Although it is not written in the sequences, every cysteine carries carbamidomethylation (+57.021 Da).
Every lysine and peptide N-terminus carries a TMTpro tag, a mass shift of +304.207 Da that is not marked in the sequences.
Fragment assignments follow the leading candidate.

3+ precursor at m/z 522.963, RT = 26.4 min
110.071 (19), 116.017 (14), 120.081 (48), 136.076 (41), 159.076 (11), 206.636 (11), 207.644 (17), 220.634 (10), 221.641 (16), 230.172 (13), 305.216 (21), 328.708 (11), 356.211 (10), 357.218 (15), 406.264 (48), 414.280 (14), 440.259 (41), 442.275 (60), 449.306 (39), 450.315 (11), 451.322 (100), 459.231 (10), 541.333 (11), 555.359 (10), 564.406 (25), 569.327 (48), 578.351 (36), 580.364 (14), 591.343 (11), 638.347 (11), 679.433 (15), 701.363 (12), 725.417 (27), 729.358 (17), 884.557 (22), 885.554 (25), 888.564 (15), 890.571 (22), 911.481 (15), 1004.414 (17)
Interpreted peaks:
451.32 y1
580.36 y2
356.21 y3++
911.48 y5
442.28 b1
221.64 b1++
555.36 b2
328.71 b3++
414.28 a1
110.07 imm(H)
305.22 tag ion
Candidate: HITAEMEK [highly likely]
Chemical formula: C56[13C]14H117N13[15N]4O20S | Explained intensity: 31% | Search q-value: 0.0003 | Source protein: Protein sidekick-2 (SDK2, Q58EX2) | Position in protein: 317-324

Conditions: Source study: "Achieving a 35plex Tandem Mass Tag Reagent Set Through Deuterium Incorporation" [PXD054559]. Sample from Homo sapiens. Sample details: material: cells. Digestion enzyme: trypsin. Note that fragmentation was by HCD.